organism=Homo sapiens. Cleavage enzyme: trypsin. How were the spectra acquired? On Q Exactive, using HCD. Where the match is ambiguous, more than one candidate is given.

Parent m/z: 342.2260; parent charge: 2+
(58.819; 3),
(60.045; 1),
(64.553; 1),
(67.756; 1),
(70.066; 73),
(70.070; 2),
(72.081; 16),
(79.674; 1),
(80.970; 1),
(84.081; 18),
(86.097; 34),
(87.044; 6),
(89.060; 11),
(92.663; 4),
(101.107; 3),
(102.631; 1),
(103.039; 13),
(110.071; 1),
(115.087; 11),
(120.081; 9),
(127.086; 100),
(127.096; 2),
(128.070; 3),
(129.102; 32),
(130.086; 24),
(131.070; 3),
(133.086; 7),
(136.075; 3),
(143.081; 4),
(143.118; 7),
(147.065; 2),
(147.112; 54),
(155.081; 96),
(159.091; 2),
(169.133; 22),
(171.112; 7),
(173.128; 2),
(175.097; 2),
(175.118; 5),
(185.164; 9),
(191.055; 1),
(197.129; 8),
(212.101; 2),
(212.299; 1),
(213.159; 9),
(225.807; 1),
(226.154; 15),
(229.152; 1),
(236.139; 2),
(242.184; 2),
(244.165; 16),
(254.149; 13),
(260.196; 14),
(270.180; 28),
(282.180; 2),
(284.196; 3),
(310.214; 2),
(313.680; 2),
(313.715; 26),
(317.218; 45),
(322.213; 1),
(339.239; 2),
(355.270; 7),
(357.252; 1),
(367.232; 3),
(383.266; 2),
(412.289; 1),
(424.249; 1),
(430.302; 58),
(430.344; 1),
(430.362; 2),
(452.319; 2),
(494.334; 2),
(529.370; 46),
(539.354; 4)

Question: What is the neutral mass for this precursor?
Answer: It comes to 682.437 Da, via (m/z − 1.00728) × 2.

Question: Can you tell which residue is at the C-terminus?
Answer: K (lysine).

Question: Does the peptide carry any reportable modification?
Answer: None.

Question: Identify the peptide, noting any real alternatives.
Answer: GPVLGLK, very high

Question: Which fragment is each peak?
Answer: imm. P at 70.066, imm. V at 72.081, imm. K-NH3 at 84.081, imm. L/I at 86.097, imm. K at 101.107, a2 at 127.086, y1-H2O at 129.102, y1-NH3 at 130.086, internal LG-CO at 143.118, y1 at 147.112, b2 at 155.081, internal PV-CO at 169.133, internal LG at 171.112, internal VL-CO at 185.164, internal PV at 197.129, internal VL at 213.159, a3 at 226.154, b3-H2O at 236.139, y2-H2O at 242.184, b3 at 254.149, y2 at 260.196, internal VLG at 270.180, internal LGL at 284.196, internal PVL at 310.214, y6++ at 313.715, y3 at 317.218, a4 at 339.239, b4 at 367.232, internal VLGL at 383.266, y4-H2O at 412.289, y4 at 430.302, y5 at 529.370

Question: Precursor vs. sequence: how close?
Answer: Theoretical m/z = 342.2262, thus error = -0.5 ppm.

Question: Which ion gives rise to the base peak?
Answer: m/z 127.086 corresponds to a2, i.e. the first 2 residues (GP), charge 1+, minus CO.